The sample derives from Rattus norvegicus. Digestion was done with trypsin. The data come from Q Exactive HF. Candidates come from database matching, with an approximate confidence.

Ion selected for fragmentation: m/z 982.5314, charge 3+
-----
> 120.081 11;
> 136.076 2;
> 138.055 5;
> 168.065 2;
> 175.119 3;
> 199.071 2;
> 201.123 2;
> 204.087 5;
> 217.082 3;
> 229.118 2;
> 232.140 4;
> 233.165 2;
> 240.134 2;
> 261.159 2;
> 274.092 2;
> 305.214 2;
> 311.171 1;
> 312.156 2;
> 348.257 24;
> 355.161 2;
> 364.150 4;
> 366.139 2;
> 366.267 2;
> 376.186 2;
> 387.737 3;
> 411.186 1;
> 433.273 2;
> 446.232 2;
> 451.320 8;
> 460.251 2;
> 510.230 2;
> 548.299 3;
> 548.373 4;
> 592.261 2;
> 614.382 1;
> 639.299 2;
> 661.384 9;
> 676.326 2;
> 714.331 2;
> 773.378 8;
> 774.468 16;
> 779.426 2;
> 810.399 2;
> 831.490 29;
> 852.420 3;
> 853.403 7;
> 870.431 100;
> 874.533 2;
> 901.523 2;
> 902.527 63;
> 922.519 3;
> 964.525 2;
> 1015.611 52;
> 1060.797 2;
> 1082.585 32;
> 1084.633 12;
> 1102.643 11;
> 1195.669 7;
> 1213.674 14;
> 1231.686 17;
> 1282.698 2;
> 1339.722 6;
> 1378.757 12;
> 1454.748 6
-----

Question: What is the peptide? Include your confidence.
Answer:
1) (+304.21)-QDLLGAISEFLDGSIVIPPSEVEGR: 99%

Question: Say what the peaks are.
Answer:
y1 175.119
y2 232.140
y4 460.251
y6 676.326
y7 773.378
y8 870.431
y10 1082.585
y11 1195.669
y12 1282.698
y13 1339.722
y14 1454.748
b1 433.273
b2 548.299
b3 661.384
b4 774.468
b5 831.490
b6 902.527
b7 1015.611
b8 1102.643
b9 1231.686
b10 1378.757
y8-18 852.420
y8-17 853.403
b8-18 1084.633
b9-18 1213.674
a6 874.533
internal SE-18 199.071
internal IS 201.123
internal SE 217.082
internal DL 229.118
internal FL-28 233.165
internal FL 261.159
internal SEF 364.150
internal FLD 376.186
internal PPSE 411.186
internal PPSEVE 639.299
imm(F) 120.081
cleaved tag 305.214